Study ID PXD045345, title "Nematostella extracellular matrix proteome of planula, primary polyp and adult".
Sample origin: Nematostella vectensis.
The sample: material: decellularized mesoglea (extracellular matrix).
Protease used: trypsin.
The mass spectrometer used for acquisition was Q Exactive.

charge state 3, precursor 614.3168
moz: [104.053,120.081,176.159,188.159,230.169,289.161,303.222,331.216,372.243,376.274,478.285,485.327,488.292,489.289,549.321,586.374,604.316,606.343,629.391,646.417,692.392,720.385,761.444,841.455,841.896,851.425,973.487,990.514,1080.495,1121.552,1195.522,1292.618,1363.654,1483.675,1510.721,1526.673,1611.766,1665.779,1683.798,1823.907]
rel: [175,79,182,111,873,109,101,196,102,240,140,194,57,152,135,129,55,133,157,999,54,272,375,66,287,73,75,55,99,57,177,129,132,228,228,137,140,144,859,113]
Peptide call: [TMT6plex]-TFAGNMNDDNRK[TMT6plex] (0.99)
PTMs: a TMT 6/10/11-plex tag on the N-terminus and a TMT 6/10/11-plex tag on K12; Elemental formula: C71[13C]8H127N21[15N]2O25S; Precursor error: -1.0 ppm; Backbone bonds with an ion: 9 of 11; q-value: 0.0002; From protein: Talin (NEMVEDRAFT_v1g159935, A7RL15); Position in protein: 1561-1572; Organism: Nematostella vectensis; Precursor neutral mass: 1839.929 Da; Stretches of unproven order: N7-D8, N10-R11
Assigned peaks: 104.053 -> imm(M) | 120.081 -> imm(F) | 230.169 -> cleaved tag | 303.222 -> a(1) | 331.216 -> b(1) | 376.274 -> y(1) | 478.285 -> b(2) | 549.321 -> b(3) | 606.343 -> b(4) | 629.391 -> y(3)-NH3 | 646.417 -> y(3) | 692.392 -> a(5) | 720.385 -> b(5) | 761.444 -> y(4) | 851.425 -> b(6) | 973.487 -> y(6)-NH3 | 990.514 -> y(6) | 1080.495 -> b(8) | 1121.552 -> y(7) | 1195.522 -> b(9) | 1292.618 -> y(9) | 1363.654 -> y(10) | 1510.721 -> y(11)